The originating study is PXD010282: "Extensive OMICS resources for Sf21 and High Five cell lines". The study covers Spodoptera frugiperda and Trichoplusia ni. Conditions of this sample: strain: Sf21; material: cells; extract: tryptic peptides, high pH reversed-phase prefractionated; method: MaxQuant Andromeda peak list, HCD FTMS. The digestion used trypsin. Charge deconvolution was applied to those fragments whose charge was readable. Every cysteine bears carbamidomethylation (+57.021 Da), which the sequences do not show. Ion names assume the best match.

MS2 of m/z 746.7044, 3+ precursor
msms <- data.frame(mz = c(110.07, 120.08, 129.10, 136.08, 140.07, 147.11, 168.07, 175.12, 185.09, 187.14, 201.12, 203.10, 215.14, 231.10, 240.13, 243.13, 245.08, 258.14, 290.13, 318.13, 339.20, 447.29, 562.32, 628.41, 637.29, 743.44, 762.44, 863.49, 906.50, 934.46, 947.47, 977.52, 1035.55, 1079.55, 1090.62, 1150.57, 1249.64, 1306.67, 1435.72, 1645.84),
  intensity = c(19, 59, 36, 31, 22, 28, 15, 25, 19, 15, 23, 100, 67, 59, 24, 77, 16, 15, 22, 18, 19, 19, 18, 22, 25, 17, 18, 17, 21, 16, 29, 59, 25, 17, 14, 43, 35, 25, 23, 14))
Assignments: {"147.11": "y1", "447.29": "y4", "562.32": "y5", "762.44": "y7", "863.49": "y8", "977.52": "y9", "1090.62": "y10", "1306.67": "y12", "1435.72": "y13", "231.10": "b2", "318.13": "b3", "129.10": "y1-H2O", "203.10": "a2", "290.13": "a3", "240.13": "int SGL-H2O", "258.14": "int SGL"}
Rank 1: TESGLESVEDTINTTVDATKK
Reliability: firm, 99%
Other possibilities: none close
Mods: none | Error: +0.1 ppm | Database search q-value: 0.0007 | Organism: Spodoptera frugiperda